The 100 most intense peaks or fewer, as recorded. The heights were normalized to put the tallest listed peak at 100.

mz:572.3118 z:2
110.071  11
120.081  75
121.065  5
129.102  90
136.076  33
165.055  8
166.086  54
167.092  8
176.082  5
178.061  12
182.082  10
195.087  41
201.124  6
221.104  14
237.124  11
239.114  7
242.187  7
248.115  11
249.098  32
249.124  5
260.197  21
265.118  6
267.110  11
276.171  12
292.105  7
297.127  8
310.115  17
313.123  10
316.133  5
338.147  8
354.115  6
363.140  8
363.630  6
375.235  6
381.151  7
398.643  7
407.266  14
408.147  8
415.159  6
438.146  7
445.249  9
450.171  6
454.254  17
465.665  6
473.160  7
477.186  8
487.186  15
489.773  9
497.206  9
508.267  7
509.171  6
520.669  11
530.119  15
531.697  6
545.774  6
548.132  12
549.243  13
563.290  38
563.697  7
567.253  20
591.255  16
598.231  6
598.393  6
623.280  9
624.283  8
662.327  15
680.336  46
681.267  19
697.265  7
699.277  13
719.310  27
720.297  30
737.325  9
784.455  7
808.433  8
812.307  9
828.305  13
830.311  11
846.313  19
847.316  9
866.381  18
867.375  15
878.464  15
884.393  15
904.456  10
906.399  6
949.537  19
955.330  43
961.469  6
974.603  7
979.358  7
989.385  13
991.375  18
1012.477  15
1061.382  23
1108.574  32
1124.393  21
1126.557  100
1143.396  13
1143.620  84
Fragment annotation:
110.071: immonium H
120.081: immonium F
166.086: y1
167.092: a2
195.087: b2
237.124: y2
292.105: b3-H2O
310.115: b3
363.140: b4-H2O
381.151: b4
445.249: b9-H2O++
450.171: b5-H2O
454.254: b9++
489.773: b10++
549.243: b6-H2O
567.253: b6
662.327: b7-H2O
680.336: b7
808.433: b8
949.537: y9
1143.620: parent
Putative IDs: {"GHDASVLKVAF": 0.99}
PTMs: none; Molecular formula: C52H82N14O15; Calculated mass: 1142.6084 Da; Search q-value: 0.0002; Organism: Homo sapiens; Measured neutral mass: 1142.609 Da
Further peaks fit a co-eluting peptide: EHAMETM(+15.99)MF/2 at m/z 571.72, with b2 267.110, y2 297.127, b3 338.147, b5 598.231, b6 699.277, b7 846.313

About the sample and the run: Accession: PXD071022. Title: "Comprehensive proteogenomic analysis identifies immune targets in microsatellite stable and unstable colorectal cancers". The sample material stems from Homo sapiens. Sample details: material: primary tumor tissue (colon); clinical group: colorectal adenocarcinoma; extract: HLA class I peptides (W6/32 immunoprecipitation). These peptides were analyzed without prior protease digestion. Note that the instrument was Orbitrap Ascend.